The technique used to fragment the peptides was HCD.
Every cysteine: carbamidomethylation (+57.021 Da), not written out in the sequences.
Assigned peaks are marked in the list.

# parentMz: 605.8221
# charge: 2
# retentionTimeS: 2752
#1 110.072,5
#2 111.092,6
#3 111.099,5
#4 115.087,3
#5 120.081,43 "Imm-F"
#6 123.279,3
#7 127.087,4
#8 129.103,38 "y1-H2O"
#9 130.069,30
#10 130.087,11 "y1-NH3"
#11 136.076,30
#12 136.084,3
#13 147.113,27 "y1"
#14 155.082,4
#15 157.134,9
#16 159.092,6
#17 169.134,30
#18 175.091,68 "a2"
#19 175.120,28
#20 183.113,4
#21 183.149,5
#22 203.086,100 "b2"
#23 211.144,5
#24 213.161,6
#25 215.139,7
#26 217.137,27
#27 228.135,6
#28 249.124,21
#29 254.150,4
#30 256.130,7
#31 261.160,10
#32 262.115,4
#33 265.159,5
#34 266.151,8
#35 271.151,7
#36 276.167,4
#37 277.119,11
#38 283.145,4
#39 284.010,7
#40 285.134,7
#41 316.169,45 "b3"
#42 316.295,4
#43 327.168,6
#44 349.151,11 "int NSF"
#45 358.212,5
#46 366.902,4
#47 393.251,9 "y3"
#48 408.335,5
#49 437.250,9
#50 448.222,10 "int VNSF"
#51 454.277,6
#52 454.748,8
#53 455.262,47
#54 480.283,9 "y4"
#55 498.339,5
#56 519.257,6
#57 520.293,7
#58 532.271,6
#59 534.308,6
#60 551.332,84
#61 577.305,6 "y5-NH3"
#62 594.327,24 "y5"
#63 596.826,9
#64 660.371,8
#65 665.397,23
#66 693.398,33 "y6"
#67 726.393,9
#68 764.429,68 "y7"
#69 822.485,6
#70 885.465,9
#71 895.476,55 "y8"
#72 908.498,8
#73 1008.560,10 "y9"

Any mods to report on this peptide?
No modifications to list.

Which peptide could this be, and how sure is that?
MAIMAVNSFVK
Confidence: 0.99

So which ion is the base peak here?
The m/z 203.086 peak is b2, meaning the first 2 residues (MA), charge 1+.